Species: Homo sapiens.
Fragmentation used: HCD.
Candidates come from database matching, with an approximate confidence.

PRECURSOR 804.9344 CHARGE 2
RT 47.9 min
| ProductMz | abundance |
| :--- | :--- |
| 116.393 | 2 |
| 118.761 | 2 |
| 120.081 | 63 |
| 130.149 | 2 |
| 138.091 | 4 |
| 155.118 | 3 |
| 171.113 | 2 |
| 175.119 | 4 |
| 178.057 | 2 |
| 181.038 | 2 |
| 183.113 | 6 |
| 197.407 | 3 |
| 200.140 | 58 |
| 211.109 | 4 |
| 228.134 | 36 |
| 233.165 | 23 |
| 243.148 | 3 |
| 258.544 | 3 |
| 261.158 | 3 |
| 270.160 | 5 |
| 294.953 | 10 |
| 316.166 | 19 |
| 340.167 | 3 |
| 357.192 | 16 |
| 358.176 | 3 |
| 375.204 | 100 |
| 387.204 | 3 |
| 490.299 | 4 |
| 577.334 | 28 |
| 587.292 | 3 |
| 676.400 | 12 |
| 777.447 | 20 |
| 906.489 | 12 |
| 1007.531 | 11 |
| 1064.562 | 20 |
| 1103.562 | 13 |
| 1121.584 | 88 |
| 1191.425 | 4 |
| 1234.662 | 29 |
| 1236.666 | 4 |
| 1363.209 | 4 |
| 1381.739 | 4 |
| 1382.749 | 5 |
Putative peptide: NLFIGGTETVSTTLR
Certainty: secure
Formula: C70H117N19O24
Precursor mass error: +1.5 ppm
Bond coverage: 11 of 14
From protein: Cytochrome P450 2A6 (CYP2A6, P11509)
Residues: 297-311
Neutral mass: 1607.854 Da
Stretches of unproven order: N1-L2, T12-L14
Fragment ions: 120.081: imm(F) | 171.113: internal IG | 175.119: y1 | 200.140: a2 | 211.109: b2-NH3 | 228.134: b2 | 233.165: internal LF-CO | 261.158: internal LF | 357.192: b3-H2O | 358.176: b3-NH3 | 375.204: b3 | 490.299: y4 | 577.334: y5 | 676.400: y6 | 777.447: y7 | 906.489: y8 | 1007.531: y9 | 1064.562: y10 | 1103.562: y11-H2O | 1121.584: y11 | 1234.662: y12 | 1381.739: y13 | 1382.749: y13 iso1